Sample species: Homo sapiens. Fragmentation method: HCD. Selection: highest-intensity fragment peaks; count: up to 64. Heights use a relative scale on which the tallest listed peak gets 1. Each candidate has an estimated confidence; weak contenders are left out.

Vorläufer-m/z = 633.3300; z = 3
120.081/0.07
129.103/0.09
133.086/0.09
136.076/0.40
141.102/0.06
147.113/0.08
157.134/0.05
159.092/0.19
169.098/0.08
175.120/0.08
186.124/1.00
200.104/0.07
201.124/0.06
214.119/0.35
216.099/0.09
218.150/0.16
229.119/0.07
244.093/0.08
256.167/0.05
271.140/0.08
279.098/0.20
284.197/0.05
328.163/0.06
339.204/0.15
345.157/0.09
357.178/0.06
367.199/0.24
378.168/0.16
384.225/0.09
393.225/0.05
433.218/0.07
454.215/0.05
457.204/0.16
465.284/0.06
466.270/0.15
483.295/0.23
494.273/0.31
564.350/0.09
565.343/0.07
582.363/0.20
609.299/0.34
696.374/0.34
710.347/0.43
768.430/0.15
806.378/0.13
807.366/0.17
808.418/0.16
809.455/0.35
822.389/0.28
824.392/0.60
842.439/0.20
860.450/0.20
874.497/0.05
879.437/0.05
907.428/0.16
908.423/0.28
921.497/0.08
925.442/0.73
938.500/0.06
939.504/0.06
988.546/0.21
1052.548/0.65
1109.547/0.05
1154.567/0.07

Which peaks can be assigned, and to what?
175.120 y1 +R, 393.225 y3 +FA, 494.273 y4 +T, 609.299 y5 +D, 710.347 y6 +T, 824.392 y7 +N, 925.442 y8 +T, 200.104 b2 +QA, 271.140 b3 +A, 384.225 b4 +I, 483.295 b5 +V, 582.363 b6 +V, 860.450 b8 +YD, 806.378 y7-H2O, 807.366 y7-NH3, 907.428 y8-H2O, 908.423 y8-NH3, 454.215 y8-H2O++, 367.199 b4-NH3, 465.284 b5-H2O, 466.270 b5-NH3, 564.350 b6-H2O, 565.343 b6-NH3, 842.439 b8-H2O, 201.124 internal DI-CO, 216.099 internal TN, 229.119 internal DI, 256.167 internal AAI, 279.098 internal YD, 284.197 internal AIV, 378.168 internal VYD, 120.081 imm(F), 136.076 imm(Y)

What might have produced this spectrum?
QAAIVVYDITNTDTFAR 0.99

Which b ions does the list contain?
b2, b3, b4, b5, b6 and b8.

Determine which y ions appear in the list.
y1, y3, y4, y5, y6, y7 and y8.

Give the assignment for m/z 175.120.
That's y1 at m/z 175.120, in other words the last residue (R), charge 1+.